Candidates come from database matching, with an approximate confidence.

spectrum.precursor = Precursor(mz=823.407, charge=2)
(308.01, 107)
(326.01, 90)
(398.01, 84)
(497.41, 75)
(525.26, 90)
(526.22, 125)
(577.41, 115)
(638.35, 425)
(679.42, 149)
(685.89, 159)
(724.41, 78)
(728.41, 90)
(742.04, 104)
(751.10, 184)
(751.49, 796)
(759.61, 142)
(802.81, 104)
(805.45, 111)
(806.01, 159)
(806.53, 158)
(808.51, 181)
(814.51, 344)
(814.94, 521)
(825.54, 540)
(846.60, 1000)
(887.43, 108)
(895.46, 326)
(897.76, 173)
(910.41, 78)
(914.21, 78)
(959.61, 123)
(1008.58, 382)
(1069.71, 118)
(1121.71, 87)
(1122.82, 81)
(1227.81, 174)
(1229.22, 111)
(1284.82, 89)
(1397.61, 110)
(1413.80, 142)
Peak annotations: y6 = 577.41, y9 +GSS = 808.51, y10 +S = 895.46, y11 +I = 1008.58, y12 +I = 1121.71, b6 = 525.26, b7 +I = 638.35, b12 = 1069.71, b14 +GT = 1227.81, b15 +G = 1284.82, a6 = 497.41, y8 or b8 = 751.49, p-H2O++ = 814.51
Sequences that fit: {"MGHAGAIISGSSGTGQSK": 0.99}
PTMs: none
Calculated mass: 1644.7890 Da
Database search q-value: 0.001

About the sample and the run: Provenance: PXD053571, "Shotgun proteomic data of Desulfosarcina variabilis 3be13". The biological source of the sample is Desulfosarcina variabilis str. Montpellier. Desulfosarcina variabilis 3be13, a sulfate-reducing bacterium, was grown on different organic substrates and analysed by shotgun proteomics. The design compares protein abundance across substrate adaptation conditions with biological replicates. Cell pellets lysed in urea/thiourea, reduced, alkylated, trypsin digested in solution; nanoLC 240-min gradient, captive spray, amaZon speed ETD ion trap, positive mode, top 20 MS/MS. Experimental condition: strain: 3be13; material: cell pellet. Protein cleavage by trypsin. The experiment used Bruker Daltonics amaZon series as its mass spectrometer. Expect fragment mass errors of up to 0.5 m/z.